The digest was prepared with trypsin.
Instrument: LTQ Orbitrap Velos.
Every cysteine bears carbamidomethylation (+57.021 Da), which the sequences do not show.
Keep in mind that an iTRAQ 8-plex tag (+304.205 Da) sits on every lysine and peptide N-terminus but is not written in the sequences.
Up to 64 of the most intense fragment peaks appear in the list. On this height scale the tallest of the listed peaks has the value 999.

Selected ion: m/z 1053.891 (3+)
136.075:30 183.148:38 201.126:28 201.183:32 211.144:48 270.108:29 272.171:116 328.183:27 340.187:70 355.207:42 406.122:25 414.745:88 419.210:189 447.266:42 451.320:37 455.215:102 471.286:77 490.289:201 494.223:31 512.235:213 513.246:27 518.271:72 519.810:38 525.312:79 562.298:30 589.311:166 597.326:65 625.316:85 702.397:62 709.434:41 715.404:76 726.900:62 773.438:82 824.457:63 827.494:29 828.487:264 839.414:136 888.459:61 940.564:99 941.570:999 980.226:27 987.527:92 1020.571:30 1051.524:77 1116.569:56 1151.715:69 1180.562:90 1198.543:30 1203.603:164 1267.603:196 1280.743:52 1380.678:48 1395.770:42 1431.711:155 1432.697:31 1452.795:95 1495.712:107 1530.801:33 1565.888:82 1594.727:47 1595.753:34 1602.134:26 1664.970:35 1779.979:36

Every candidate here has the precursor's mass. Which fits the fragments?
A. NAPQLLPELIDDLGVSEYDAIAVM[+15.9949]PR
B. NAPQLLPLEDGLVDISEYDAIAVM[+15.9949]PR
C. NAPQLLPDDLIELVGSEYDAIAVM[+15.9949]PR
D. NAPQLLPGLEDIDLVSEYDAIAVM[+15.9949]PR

Choice B (NAPQLLPLEDGLVDISEYDAIAVM[+15.9949]PR).

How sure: 99%
What each peak is: 272.171 y2 | 419.210 y3 | 518.271 y4 | 589.311 y5 | 702.397 y6 | 773.438 y7 | 888.459 y8 | 1051.524 y9 | 1180.562 y10 | 1267.603 y11 | 1380.678 y12 | 1495.712 y13 | 490.289 b2 | 715.404 b4 | 828.487 b5 | 941.570 b6 | 1151.715 b8 | 1280.743 b9 | 1395.770 b10 | 1452.795 b11 | 1565.888 b12 | 1664.970 b13 | 1779.979 b14 | 355.207 y3-64 | 525.312 y5-64 | 709.434 y7-64 | 824.457 y8-64 | 987.527 y9-64 | 1116.569 y10-64 | 1203.603 y11-64 | 1431.711 y13-64 | 183.148 int LP-28 | 211.144 int LP | 340.187 int PLE | 455.215 int PLED | 512.235 int PLEDG | 625.316 int PLEDGL | 136.075 immonium Y